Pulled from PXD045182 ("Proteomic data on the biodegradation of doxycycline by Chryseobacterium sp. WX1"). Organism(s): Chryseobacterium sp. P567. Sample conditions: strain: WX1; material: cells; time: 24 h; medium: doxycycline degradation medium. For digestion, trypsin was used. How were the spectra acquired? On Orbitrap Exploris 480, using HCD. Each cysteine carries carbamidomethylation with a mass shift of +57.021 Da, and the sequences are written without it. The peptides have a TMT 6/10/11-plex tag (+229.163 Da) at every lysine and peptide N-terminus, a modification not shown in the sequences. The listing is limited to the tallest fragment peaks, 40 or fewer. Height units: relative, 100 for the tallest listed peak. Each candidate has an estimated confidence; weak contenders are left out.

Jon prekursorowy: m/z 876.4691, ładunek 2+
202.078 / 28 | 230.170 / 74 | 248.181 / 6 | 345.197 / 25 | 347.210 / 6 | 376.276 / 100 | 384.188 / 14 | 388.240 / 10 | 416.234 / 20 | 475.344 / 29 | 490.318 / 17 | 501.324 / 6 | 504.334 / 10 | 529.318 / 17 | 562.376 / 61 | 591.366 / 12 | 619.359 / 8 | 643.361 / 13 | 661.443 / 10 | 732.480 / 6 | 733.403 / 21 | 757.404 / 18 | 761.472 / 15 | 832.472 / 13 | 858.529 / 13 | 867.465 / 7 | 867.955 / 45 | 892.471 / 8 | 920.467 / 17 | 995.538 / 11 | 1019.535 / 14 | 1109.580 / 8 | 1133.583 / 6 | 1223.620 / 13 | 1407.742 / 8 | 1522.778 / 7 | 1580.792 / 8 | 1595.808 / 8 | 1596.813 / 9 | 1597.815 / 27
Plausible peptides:
* DALNNYVNENK (confident, 99%)
Modifications: only the fixed ones | Error: -1.1 ppm | Cleavages seen: 10 of 10 | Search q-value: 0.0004 | Neutral mass: 1750.924 Da | Specificity: one end was not made by the enzyme
Identified fragments:
* 376.276 = y1
* 490.318 = y2
* 619.359 = y3
* 733.403 = y4
* 832.472 = y5
* 995.538 = y6
* 1109.580 = y7
* 1223.620 = y8
* 1407.742 = y10
* 345.197 = b1
* 416.234 = b2
* 529.318 = b3
* 643.361 = b4
* 757.404 = b5
* 920.467 = b6
* 1019.535 = b7
* 1133.583 = b8
* 388.240 = a2
* 501.324 = a3
* 892.471 = a6
* 867.465 = prec-H2O 2+
* 867.955 = prec-NH3 2+
* 230.170 = cleaved tag